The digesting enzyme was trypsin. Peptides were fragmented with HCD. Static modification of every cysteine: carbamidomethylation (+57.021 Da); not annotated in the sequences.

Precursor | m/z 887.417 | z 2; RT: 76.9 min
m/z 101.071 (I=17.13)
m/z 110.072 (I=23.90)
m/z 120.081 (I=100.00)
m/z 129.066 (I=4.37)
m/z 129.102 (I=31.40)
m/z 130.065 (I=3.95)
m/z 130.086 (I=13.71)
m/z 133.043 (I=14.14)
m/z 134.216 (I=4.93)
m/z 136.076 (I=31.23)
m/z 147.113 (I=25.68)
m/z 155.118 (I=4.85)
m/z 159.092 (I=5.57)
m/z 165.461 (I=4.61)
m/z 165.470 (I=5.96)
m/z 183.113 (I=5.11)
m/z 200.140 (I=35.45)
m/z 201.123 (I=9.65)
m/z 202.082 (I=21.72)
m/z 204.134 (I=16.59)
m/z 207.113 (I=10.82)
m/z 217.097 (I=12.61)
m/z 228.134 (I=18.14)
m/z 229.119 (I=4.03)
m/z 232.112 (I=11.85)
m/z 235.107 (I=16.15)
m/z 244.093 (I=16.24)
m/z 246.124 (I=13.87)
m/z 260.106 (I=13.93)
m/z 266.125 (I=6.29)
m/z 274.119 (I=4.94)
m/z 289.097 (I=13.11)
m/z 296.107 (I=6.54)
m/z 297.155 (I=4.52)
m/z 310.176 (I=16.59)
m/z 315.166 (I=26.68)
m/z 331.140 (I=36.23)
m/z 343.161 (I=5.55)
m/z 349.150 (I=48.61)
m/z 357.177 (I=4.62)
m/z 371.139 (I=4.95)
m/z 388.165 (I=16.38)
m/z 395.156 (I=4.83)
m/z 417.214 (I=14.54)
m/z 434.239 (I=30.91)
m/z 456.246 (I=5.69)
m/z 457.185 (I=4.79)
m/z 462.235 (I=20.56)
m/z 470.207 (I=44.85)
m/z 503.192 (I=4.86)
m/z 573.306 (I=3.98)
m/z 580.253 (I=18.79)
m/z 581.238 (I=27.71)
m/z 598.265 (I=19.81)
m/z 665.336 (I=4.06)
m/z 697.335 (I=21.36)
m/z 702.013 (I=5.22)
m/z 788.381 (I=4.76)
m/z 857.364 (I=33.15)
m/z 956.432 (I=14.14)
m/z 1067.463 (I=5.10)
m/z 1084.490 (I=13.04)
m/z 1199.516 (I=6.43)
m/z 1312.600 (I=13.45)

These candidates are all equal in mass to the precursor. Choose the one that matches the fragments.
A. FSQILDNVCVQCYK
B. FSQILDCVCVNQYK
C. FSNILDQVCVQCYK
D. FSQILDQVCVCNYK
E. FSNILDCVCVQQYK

C, i.e. FSNILDQVCVQCYK.

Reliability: 0.99
Explained peaks: 147.11: y1; 310.18: y2; 470.21: y3; 598.27: y4; 697.34: y5; 857.36: y6; 956.43: y7; 1084.49: y8; 1199.52: y9; 1312.60: y10; 235.11: b2; 349.15: b3; 462.24: b4; 129.10: y1-18; 130.09: y1-17; 580.25: y4-18; 581.24: y4-17; 1067.46: y8-17; 217.10: b2-18; 331.14: b3-18; 207.11: a2; 434.24: a4; 200.14: int. NI-28; 201.12: int. LD-28; 202.08: int. SN; 228.13: int. NI; 229.12: int. LD; 232.11: int. VC-28; 244.09: int. DQ; 260.11: int. VC; 289.10: int. QC; 297.16: int. SNI-18; 315.17: int. SNI; 343.16: int. DQV; 357.18: int. LDQ; 388.17: int. QVC; 456.25: int. NILD; 503.19: int. DQVC; 101.07: imm. Q; 120.08: imm. F; 133.04: imm. C(cam); 136.08: imm. Y